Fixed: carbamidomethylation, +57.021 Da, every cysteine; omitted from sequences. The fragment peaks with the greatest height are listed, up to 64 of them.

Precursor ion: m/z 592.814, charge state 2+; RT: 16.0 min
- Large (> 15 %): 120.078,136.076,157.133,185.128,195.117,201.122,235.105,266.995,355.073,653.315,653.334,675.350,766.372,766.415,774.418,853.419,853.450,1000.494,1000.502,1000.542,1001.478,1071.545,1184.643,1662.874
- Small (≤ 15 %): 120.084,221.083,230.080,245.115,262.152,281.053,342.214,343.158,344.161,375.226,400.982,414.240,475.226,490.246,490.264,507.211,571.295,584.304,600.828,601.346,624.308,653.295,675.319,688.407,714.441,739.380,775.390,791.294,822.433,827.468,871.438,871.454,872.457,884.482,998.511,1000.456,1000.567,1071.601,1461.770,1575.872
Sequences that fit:
  LAFSIYDLDK: 0.99
Modified residues: none
Chemical formula: C56H85N11O17
Share of listed intensity explained: 31%
Bonds covered: 6 of 9
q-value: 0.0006
Assignments: {"y3": 375.226, "y4": 490.246, "y5": 653.315, "y7": 853.419, "y8": 1000.502, "y9": 1071.545, "b2": 185.128, "y2-NH3": 245.115, "a2": 157.133, "prec-NH3²⁺": 584.304, "internal-YDLD": 507.211, "F immonium": 120.078, "Y immonium": 136.076}

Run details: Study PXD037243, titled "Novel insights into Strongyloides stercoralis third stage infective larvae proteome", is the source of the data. Sampled organism(s): Strongyloides stercoralis. The sample: material: infective third-stage larvae (iL3); time: 3 days agar plate culture; extract: RapiGest SF in TEAB lysate, tryptic digest. Proteolysis: trypsin. The data come from TripleTOF 5600.